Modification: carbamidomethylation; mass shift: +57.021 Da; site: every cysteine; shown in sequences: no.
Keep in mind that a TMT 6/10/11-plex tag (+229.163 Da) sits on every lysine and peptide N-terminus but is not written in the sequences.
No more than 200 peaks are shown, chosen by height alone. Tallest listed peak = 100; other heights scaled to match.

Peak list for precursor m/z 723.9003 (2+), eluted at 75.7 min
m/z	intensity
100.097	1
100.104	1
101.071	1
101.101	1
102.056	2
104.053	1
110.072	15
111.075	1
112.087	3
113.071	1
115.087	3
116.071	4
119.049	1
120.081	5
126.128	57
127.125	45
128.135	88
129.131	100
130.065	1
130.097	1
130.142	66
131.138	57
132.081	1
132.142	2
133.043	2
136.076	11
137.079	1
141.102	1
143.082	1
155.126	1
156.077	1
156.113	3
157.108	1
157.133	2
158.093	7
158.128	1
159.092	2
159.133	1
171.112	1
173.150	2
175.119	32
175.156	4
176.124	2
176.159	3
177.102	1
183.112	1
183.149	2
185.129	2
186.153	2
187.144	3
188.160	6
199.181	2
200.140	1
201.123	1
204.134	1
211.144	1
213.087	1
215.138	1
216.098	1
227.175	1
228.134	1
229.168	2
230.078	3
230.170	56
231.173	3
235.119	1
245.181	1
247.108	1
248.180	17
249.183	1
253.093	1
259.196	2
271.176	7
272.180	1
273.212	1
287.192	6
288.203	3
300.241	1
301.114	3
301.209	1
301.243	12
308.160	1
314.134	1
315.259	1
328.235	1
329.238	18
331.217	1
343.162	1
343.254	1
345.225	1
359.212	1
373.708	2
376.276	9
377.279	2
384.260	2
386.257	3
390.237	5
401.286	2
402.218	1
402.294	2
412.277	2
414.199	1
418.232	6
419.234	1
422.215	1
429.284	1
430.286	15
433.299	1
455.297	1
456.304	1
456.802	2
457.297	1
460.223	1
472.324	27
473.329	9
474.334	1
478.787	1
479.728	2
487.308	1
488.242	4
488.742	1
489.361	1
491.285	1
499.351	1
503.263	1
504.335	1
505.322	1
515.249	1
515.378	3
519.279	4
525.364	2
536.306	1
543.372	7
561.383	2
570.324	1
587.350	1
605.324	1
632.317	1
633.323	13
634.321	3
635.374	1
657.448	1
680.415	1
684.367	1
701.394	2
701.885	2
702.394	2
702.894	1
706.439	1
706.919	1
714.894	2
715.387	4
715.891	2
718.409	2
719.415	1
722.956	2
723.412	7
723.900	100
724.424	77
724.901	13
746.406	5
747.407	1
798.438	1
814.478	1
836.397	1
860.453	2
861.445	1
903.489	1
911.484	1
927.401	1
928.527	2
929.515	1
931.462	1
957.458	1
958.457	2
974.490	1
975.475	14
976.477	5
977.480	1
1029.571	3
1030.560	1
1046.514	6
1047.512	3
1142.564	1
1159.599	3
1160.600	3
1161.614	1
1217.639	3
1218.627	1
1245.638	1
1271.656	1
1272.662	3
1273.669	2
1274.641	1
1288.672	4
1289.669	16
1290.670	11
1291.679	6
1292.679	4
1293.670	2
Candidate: GMTNINDALLR, probability 0.99
Molecular formula: C58[13C]4H108N17[15N]O19S | Theoretical neutral mass: 1445.7863 Da | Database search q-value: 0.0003 | Protein: Inter-alpha-trypsin inhibitor heavy chain H3 (ITIH3, P56652) | Position in protein: 358-368
Peak annotations: 104.05: immonium M, 112.09: immonium R-NH3, 126.13: tag reporter, 127.13: tag reporter, 128.14: tag reporter, 129.13: tag reporter, 130.14: tag reporter, 131.14: tag reporter, 132.14: tag reporter M+1, 157.11: y1-H2O, 158.09: y1-NH3, 175.12: y1, 176.12: y1 M+1, 230.17: cleaved tag, 231.17: cleaved tag M+1, 259.20: a1, 271.18: y2-NH3, 272.18: y2-NH3 M+1, 287.19: b1, 288.20: y2, 301.11: NDA internal, 343.16: IND internal, 384.26: y3-NH3, 390.24: a2, 401.29: y3, 414.20: INDA internal, 418.23: b2, 419.23: b2 M+1, 455.30: y4-NH3, 460.22: MTNI internal, 472.32: y4, 473.33: y4 M+1, 474.33: y4 M+2, 491.29: a3, 519.28: b3, 570.32: y5-NH3, 587.35: y5, 605.32: a4, 633.32: b4, 634.32: b4 M+1, 684.37: y6-NH3, 701.39: y6, 702.39: y6 M+1, 714.89: p-H2O 2+, 715.39: p-NH3 2+, 715.89: p-NH3 2+ M+1, 718.41: a5, 719.42: a5 M+1, 723.90: p 2+, 746.41: b5, 747.41: b5 M+1, 814.48: y7, 860.45: b6, 928.53: y8, 957.46: b7-H2O, 958.46: b7-NH3, 975.48: b7, 976.48: b7 M+1, 977.48: b7 M+2, 1029.57: y9, 1046.51: b8, 1047.51: b8 M+1, 1142.56: b9-NH3, 1159.60: b9, 1160.60: b9 M+1, 1161.61: b9 M+2

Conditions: Material from Bos taurus was analysed. Sample details: material: serum. The proteins were cleaved with trypsin. These spectra were measured on Q Exactive.